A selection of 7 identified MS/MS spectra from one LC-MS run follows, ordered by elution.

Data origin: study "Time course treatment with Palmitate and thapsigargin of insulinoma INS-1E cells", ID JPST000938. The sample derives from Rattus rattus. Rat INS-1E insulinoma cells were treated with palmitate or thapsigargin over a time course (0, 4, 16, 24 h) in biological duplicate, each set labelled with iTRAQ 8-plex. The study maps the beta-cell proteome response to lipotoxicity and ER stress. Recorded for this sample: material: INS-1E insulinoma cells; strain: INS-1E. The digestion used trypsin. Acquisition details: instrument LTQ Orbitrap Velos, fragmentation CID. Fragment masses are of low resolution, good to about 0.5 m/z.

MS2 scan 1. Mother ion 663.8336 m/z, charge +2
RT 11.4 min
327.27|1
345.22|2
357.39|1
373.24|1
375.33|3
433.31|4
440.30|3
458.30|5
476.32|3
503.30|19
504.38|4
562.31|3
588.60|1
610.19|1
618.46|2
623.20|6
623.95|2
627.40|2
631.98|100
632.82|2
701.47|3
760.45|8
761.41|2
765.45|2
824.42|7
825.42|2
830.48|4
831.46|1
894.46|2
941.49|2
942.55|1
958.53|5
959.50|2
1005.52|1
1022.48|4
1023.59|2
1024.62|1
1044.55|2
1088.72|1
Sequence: (itraq8)-QEM(ox)DSLQR - 90%
Elemental formula: C46[13C]7H91N16[15N]O20S
Matched intensity: 19%
Order taken from the database: S5-R8
Interpreted peaks:
- y4, 503.30
- y5 +D, 618.46
- b1 +(itraq8)-Q, 433.31
- b2 +E, 562.31
- b4 +M(ox)D, 824.42
- y4 M+1, 504.38
- b4 M+1, 825.42

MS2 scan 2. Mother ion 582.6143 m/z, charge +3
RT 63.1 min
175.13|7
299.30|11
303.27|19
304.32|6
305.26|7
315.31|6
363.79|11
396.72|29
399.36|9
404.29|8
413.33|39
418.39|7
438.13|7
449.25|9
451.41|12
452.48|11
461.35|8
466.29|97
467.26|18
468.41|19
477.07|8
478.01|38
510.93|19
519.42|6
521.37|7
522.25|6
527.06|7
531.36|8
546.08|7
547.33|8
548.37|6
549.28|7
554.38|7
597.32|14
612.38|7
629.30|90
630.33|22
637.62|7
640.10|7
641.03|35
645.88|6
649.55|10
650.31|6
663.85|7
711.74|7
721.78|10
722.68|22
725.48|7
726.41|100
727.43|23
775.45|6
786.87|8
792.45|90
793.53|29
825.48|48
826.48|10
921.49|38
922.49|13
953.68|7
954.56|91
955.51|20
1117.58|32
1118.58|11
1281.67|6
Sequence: (itraq8)-YEEVEYYYQR - 99%
Elemental formula: C74[13C]7H112N17[15N]O25
Matched intensity: 82%
Order taken from the database: none
Interpreted peaks:
- y1 +R, 175.13
- y2 +Q, 303.27
- y3 +Y, 466.29
- y4 +Y, 629.30
- y4^2, 315.31
- y5 +Y, 792.45
- y5^2, 396.72
- y6 +E, 921.49
- y6^2, 461.35
- y7^2 +V, 510.93
- y9^2 +EE, 640.10
- b1 +(itraq8)-Y, 468.41
- b2 +E, 597.32
- b2^2, 299.30
- b3 +E, 726.41
- b3^2, 363.79
- b4 +V, 825.48
- b4^2, 413.33
- b5 +E, 954.56
- b5^2, 478.01
- b6 +Y, 1117.58
- b7^2 +Y, 641.03
- b8^2 +Y, 722.68
- y3-NH3, 449.25
- y4-NH3, 612.38
- y5-NH3, 775.45
- y3 M+1, 467.26
- y4 M+1, 630.33
- b3 M+1, 727.43
- y5 M+1, 793.53
- b4 M+1, 826.48
- y6 M+1, 922.49
- b5 M+1, 955.51
- b6 M+1, 1118.58

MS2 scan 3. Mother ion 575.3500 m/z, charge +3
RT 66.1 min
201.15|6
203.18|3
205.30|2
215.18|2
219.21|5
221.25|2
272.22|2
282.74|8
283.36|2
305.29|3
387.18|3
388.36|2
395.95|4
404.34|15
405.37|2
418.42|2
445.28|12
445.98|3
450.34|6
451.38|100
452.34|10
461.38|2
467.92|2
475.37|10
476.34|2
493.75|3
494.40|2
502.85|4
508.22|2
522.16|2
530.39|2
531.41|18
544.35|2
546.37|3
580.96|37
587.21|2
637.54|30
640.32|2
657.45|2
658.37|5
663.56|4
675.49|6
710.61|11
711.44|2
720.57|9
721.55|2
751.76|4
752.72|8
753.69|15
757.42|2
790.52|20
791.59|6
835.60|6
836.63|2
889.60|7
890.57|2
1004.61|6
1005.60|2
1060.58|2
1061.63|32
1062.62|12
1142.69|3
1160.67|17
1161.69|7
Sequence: (itraq8)-VASLDVDGVIK(itraq8) - 99%
Elemental formula: C63[13C]14H134N18[15N]2O23
Matched intensity: 79%
Order taken from the database: S3-L4
Interpreted peaks:
- y1 +K(itraq8), 451.38
- y2^2 +I, 282.74
- y3 +V, 663.56
- y4 +G, 720.57
- y5 +D, 835.60
- y6^2 +V, 467.92
- b1 +(itraq8)-V, 404.34
- b2 +A, 475.37
- b4 +SL, 675.49
- b5 +D, 790.52
- b5^2, 395.95
- b6 +V, 889.60
- b6^2, 445.28
- b7 +D, 1004.61
- b7^2, 502.85
- b8 +G, 1061.63
- b8^2, 531.41
- b9 +V, 1160.67
- b9^2, 580.96
- b10^2 +I, 637.54
- y2-H2O, 546.37
- b3-H2O, 544.35
- b4-H2O, 657.45
- b9-H2O, 1142.69
- b1 M+1, 405.37
- y1 M+1, 452.34
- b2 M+1, 476.34
- y4 M+1, 721.55
- b5 M+1, 791.59
- y5 M+1, 836.63
- b6 M+1, 890.57
- b7 M+1, 1005.60
- b8 M+1, 1062.62
- b9 M+1, 1161.69

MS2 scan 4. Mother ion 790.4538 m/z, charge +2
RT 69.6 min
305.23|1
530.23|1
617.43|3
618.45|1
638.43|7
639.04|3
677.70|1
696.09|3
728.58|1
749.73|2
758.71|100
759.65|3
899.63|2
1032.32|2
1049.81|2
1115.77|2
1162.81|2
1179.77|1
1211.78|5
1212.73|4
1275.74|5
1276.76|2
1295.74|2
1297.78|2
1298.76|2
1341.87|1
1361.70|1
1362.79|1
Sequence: (ac)-M(ox)DILK(itraq8)SEILR - 90%
Elemental formula: C62[13C]7H122N17[15N]O21S
Matched intensity: 5%
Order taken from the database: D2-K5, S6-E7, I8-R10
Interpreted peaks:
- y5, 617.43
- y9^2, 696.09
- b7, 1179.77
- y5 M+1, 618.45

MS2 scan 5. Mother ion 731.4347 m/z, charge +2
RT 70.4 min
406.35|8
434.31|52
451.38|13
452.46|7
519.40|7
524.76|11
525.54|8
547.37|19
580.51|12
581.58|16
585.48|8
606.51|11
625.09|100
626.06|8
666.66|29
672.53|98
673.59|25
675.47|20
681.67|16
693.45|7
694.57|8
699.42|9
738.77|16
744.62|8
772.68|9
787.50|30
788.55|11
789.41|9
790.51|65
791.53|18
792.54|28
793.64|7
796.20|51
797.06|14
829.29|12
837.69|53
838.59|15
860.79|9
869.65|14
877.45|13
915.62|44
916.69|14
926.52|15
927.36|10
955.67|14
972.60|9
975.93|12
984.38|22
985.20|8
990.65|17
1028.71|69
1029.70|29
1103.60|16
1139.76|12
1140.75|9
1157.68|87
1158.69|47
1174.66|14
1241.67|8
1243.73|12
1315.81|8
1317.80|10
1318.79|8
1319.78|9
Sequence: (itraq8)-ELQDSILALR - 99%
Elemental formula: C57[13C]7H112N17[15N]O20
Matched intensity: 52%
Order taken from the database: L9-R10
Interpreted peaks:
- y5, 585.48
- y6 +S, 672.53
- y7 +D, 787.50
- y8 +Q, 915.62
- y9 +L, 1028.71
- b1 +(itraq8)-E, 434.31
- b2 +L, 547.37
- b3 +Q, 675.47
- b4 +D, 790.51
- b5 +S, 877.45
- b6 +I, 990.65
- b7 +L, 1103.60
- b8 +A, 1174.66
- b6-H2O, 972.60
- b8-NH3, 1157.68
- a1, 406.35
- a2, 519.40
- y6 M+1, 673.59
- y7 M+1, 788.55
- b4 M+1, 791.53
- y8 M+1, 916.69
- y9 M+1, 1029.70
- b8-NH3 M+1, 1158.69

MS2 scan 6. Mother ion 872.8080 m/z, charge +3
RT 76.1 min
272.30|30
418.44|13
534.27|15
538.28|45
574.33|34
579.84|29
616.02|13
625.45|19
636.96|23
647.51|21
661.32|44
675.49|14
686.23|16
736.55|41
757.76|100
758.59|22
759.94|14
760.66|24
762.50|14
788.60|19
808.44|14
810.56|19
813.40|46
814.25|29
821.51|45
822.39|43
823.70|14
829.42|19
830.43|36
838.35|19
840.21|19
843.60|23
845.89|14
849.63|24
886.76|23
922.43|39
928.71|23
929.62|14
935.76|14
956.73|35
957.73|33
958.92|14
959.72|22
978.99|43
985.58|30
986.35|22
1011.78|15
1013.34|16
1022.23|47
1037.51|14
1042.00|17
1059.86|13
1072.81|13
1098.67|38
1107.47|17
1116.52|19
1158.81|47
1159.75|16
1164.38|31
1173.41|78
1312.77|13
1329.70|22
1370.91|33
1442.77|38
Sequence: (itraq8)-NTSEIPLVLVGTQDAISSTNPR - 90%
Elemental formula: C105[13C]7H190N31[15N]O39
Matched intensity: 38%
Order taken from the database: N1-E4, P6-L7, L9-V10, G11-Q13, S18-T19, P21-R22
Interpreted peaks:
- y2 +PR, 272.30
- y5 +STN, 574.33
- y6 +S, 661.32
- b4, 736.55
- b5 +I, 849.63
- b7 +PL, 1059.86
- b8 +V, 1158.81
- b10 +LV, 1370.91
- b10^2, 686.23
- b13^2 +GTQ, 829.42
- b14^2 +D, 886.76
- b15^2 +A, 922.43
- b16^2 +I, 978.99
- b17^2 +S, 1022.23
- b19^2 +ST, 1116.52
- b20^2 +N, 1173.41
- b6-H2O, 928.71
- b17-H2O^2, 1013.34
- b19-H2O^2, 1107.47
- b20-H2O^2, 1164.38
- b8 M+1, 1159.75

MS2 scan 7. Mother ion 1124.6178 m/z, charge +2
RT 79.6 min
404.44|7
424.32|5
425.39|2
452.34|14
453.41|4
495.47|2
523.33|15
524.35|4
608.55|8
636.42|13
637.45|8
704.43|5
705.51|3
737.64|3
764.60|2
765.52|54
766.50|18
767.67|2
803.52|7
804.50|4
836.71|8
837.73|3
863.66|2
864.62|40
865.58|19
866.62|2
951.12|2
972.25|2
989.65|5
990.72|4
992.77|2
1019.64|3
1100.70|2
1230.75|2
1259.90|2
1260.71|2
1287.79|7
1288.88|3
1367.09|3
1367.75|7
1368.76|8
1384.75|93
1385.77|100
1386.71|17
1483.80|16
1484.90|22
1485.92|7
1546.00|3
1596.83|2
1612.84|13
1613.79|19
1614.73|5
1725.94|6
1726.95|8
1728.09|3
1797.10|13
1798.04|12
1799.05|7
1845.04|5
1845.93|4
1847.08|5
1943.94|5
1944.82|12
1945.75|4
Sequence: (itraq8)-FALEVPGLQSVVANDASAR - 99%
Elemental formula: C92[13C]7H162N27[15N]O31
Matched intensity: 74%
Order taken from the database: L8-Q9, S10-V11, A13-D15, A16-R19
Interpreted peaks:
- y4, 404.44
- y7 +AND, 704.43
- y8 +V, 803.52
- y10 +SV, 989.65
- y12 +LQ, 1230.75
- y13 +G, 1287.79
- y14 +P, 1384.75
- y15 +V, 1483.80
- y16 +E, 1612.84
- y17 +L, 1725.94
- y17^2, 863.66
- y18 +A, 1797.10
- b1 +(itraq8)-F, 452.34
- b2 +A, 523.33
- b3 +L, 636.42
- b4 +E, 765.52
- b5 +V, 864.62
- b9, 1259.90
- b15, 1845.04
- y11-NH3, 1100.70
- y14-NH3, 1367.75
- a1, 424.32
- a3, 608.55
- a4, 737.64
- b1 M+1, 453.41
- b2 M+1, 524.35
- b4 M+1, 766.50
- y8 M+1, 804.50
- b5 M+1, 865.58
- b9 M+1, 1260.71
- y13 M+1, 1288.88
- y14 M+1, 1385.77
- y18 M+1, 1798.04
- b15 M+1, 1845.93